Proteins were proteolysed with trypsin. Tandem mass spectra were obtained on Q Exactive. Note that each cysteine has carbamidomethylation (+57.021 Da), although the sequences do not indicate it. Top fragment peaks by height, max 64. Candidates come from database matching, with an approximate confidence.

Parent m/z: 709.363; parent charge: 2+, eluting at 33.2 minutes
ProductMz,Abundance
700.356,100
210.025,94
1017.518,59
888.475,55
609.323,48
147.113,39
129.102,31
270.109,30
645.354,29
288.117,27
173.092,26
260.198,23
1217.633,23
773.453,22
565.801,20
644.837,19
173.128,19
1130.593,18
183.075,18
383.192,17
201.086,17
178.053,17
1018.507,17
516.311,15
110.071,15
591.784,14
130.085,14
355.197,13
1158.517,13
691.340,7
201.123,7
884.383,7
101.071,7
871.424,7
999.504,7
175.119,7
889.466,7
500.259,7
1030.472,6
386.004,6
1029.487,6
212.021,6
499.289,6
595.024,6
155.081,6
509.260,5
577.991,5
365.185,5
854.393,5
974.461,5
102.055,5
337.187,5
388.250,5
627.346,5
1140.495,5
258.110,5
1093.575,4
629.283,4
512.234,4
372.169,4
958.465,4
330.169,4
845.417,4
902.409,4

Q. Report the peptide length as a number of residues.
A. Its length is 12 residues.

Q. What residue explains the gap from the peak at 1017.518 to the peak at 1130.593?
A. Observed difference: 113.075. Matching residue: leucine or isoleucine (L/I). Residue mass: 113.084.

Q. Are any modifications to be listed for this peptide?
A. No, nothing to report.

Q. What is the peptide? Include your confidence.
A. EASLEDKEQQLK
Confidence: 99%
Next best: none

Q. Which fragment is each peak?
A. prec-H2O++ at 700.36; y8 at 1017.52; y7 at 888.48; y10++ at 609.32; y1 at 147.11; y1-H2O at 129.10; b3-H2O at 270.11; y5 at 645.35; b3 at 288.12; a2 at 173.09; y2 at 260.20; y10 at 1217.63; y6 at 773.45; y9++ at 565.80; y11++ at 644.84; int. SL-CO at 173.13; y9 at 1130.59; b2-H2O at 183.08; b4-H2O at 383.19; b2 at 201.09; y4 at 516.31; y1-NH3 at 130.09; b10 at 1158.52; int. SL at 201.12; b8-H2O at 884.38; imm(Q) at 101.07; y8-H2O at 999.50; y8-H2O++ at 500.26; b9 at 1030.47; y4-NH3 at 499.29; y8++ at 509.26; a1 at 102.06; y3 at 388.25; y5-H2O at 627.35; b10-H2O at 1140.50; b5-H2O at 512.23; b8 at 902.41

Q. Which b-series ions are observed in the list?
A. b2, b3, b8, b9 and b10.